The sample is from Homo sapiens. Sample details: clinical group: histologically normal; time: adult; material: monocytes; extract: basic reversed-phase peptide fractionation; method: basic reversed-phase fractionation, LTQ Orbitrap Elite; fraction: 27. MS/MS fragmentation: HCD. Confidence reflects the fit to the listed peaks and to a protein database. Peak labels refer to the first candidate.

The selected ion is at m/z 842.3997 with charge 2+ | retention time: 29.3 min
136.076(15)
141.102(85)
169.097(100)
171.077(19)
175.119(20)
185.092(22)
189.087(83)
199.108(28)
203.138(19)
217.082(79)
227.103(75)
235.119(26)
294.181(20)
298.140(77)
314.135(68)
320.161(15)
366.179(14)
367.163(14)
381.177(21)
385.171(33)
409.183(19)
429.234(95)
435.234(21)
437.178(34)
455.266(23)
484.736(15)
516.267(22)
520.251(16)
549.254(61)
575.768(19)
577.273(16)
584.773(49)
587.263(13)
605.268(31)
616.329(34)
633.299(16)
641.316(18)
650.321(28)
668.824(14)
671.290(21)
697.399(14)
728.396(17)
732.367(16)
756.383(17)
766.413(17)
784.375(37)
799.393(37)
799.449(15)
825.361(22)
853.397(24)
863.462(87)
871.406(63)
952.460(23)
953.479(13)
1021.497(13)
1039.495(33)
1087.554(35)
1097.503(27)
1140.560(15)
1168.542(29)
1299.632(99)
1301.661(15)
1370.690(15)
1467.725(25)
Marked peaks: 203.14 y2; 429.23 y4; 516.27 y5; 766.41 y7; 863.46 y8; 1087.55 y10; 1299.63 y12; 650.32 y12(2+); 1467.73 y14; 217.08 b2; 314.14 b3; 385.17 b4; 1168.54 b11; 584.77 b11(2+); 641.32 y12-H2O(2+); 367.16 b4-H2O; 575.77 b11-H2O(2+); 189.09 a2; 298.14 internal EPA; 381.18 internal PAPD; 435.23 internal PHLS; 437.18 internal PDSH; 605.27 internal PAPDSH; 671.29 internal PDSHPH
Best match: SEPAPDSHPHLSPEAL
Estimated confidence: secure
PTMs: none | Elemental formula: C73H110N20O26 | Precursor error: -3.1 ppm | Matched intensity: 49% | Cleavages seen: 9 of 15 | Protein's organism: Homo sapiens | Neutral mass: 1682.785 Da | Order not shown by the fragments: S1-E2, P5-D6, S7-H8, H10-L11, P13-E14, A15-L16